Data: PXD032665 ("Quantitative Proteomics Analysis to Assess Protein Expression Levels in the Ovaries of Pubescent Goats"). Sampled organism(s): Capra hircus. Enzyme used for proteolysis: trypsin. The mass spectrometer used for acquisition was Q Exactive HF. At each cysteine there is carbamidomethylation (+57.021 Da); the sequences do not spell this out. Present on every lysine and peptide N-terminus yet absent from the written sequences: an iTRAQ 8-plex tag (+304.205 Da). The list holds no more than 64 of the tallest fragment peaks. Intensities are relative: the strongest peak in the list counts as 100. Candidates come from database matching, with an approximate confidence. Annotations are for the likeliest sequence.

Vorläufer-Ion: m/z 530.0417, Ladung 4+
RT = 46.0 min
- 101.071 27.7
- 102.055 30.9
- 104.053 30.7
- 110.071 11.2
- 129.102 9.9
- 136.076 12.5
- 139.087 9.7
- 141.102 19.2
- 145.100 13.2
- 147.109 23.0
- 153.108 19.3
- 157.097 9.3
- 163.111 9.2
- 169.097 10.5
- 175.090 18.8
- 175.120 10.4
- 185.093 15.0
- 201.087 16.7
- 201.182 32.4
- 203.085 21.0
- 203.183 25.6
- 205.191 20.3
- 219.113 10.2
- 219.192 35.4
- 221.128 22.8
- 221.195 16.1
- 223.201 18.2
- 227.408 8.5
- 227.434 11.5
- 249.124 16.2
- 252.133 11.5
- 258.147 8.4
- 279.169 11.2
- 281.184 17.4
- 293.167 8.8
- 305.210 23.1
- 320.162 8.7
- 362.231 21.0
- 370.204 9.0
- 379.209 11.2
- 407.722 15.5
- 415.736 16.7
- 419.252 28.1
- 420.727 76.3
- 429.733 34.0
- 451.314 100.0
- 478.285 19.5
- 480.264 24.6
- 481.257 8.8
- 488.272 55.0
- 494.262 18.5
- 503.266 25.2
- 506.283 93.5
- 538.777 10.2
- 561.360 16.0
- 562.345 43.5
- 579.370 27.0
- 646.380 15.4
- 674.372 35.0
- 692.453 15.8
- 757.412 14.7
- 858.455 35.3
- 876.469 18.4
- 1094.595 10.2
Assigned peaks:
y(1)	451.314
b(3)	506.283
b(3)-H2O	488.272
y(2)-NH3	562.345
b(7)-H2O	858.455
b(5)	674.372
immonium E	102.055
immonium M	104.053
b(2)	419.252
immonium Q	101.071
y(2)	579.370
intact tag	305.210
b(1)	362.231
a(3)	478.285
b(7)	876.469
y(2)-H2O	561.360
y(3)	692.453
a(5)	646.380
b(6)-H2O	757.412
ID: GGSPATTFAMAELQK - 99%
Elemental formula: C79[13C]14H153N23[15N]2O28S
Theoretical neutral mass: 2116.1448 Da
Bond coverage: 8 of 14
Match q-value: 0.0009